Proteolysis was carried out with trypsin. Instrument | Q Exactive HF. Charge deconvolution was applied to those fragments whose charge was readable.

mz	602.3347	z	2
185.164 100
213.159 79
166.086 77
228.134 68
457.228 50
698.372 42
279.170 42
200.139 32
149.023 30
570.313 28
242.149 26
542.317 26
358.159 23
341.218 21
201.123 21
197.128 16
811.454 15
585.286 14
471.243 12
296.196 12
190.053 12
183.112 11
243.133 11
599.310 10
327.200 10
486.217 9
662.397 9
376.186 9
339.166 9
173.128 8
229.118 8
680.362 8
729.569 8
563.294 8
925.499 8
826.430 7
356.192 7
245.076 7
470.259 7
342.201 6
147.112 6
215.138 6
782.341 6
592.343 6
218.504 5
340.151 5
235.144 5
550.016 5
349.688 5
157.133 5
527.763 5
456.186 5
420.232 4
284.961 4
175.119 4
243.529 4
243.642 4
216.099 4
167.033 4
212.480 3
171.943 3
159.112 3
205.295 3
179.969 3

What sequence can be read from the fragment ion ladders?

The precursor is at m/z 602.3347, its charge is 2+, and its neutral mass is 1202.655 Da.

From the N-terminus, the b series, with one proton (1.007) as its origin:
b2 213.159: +212.152 = possibly L/I + V (order not shown)
b3 342.201: +129.042 = E
b4 457.228: +115.027 = D
b5 570.313: +113.085 = L/I
b6 698.372: +128.059 = Q
b7 811.454: +113.082 = L/I
b8 925.499: +114.045 = N
From the last b ion to the whole peptide (MH+, less water): 260.15 = possibly F + L/I (order not shown)

The steps fix [212.152]EDLQLN[260.15], where a mass stands for residues that they leave open. I and L are not distinguished.

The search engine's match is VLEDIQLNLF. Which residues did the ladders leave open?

VL accounts for the 212.152 gap (calc. 212.152).
LF accounts for the 260.15 gap (calc. 260.152).
Its calculated mass is 1202.655 Da, and the precursor gives 1202.655.

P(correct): 0.99
Fragment assignments: a2 = 185.16; b2 = 213.16; y1 = 166.09; int LN = 228.13; b4 = 457.23; b6 = 698.37; y2 = 279.17; int LN-CO = 200.14; b5 = 570.31; int IQ = 242.15; a5 = 542.32; int LED = 358.16; int LNL = 341.22; int DI-CO = 201.12; b7 = 811.45; int LEDI = 471.24; int LE = 243.13; int EDIQ = 486.22; y3-NH3 = 376.19; int DI = 229.12; b6-H2O = 680.36; b8 = 925.50; int QLN = 356.19; int ED = 245.08; int DIQL = 470.26; b3 = 342.20; int LE-CO = 215.14; int LED-H2O = 340.15